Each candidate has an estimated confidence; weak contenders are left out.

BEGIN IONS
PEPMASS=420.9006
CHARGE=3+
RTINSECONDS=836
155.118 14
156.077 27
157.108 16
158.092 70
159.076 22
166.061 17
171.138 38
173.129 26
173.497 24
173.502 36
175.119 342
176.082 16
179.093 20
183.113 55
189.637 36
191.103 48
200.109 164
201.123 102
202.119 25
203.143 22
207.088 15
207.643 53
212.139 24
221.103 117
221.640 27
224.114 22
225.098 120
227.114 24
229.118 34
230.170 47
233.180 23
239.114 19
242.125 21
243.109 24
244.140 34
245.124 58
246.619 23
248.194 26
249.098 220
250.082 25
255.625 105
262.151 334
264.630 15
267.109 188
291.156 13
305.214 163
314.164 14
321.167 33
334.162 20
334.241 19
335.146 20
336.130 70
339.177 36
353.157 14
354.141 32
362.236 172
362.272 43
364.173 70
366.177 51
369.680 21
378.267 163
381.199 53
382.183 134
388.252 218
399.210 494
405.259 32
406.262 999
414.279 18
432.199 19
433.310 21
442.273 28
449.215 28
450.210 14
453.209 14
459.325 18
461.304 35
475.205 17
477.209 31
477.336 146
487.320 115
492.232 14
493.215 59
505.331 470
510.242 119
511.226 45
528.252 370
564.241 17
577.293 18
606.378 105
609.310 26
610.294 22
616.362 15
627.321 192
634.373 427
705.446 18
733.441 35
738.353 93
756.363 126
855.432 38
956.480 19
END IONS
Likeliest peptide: [+304.2071]-TVEVEHSR
Match confidence: 99%
Elemental formula: C47[13C]7H90N14[15N]2O18 | Calculated monoisotopic mass: 1259.6795 Da | Error: +0.4 ppm | Matched intensity: 77% | Cleavages seen: 7 of 7 | Protein: Golgin A3 (Golga3, D3ZLD5) | Position in protein: 892-899 | Organism: Rattus norvegicus | Stretches of unproven order: none
Fragment matches: 157.108 y1-H2O; 158.092 y1-NH3; 175.119 y1; 191.103 y3-H2O++; 200.109 y3++; 201.123 internal-VE-CO; 207.088 internal-HS-H2O; 225.098 internal-HS; 229.118 internal-VE; 239.114 internal-EH-CO; 244.140 y2-H2O; 245.124 y2-NH3; 249.098 internal-EH-H2O; 255.625 y4-H2O++; 262.151 y2; 264.630 y4++; 267.109 internal-EH; 305.214 intact tag; 314.164 y5++; 336.130 internal-EHS-H2O; 354.141 internal-EHS; 366.177 internal-VEH; 369.680 y6-H2O++; 378.267 a1; 381.199 y3-H2O; 382.183 y3-NH3; 399.210 y3; 406.262 b1; 453.209 internal-VEHS; 477.336 a2; 487.320 b2-H2O; 505.331 b2; 510.242 y4-H2O; 511.226 y4-NH3; 528.252 y4; 606.378 a3; 609.310 y5-H2O; 610.294 y5-NH3; 616.362 b3-H2O; 627.321 y5; 634.373 b3; 705.446 a4; 733.441 b4; 738.353 y6-H2O; 756.363 y6; 855.432 y7

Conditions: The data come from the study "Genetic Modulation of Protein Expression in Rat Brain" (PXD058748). Derived from Rattus norvegicus. Protein cleavage by trypsin. The instrument was Orbitrap Fusion, and the fragmentation method was HCD.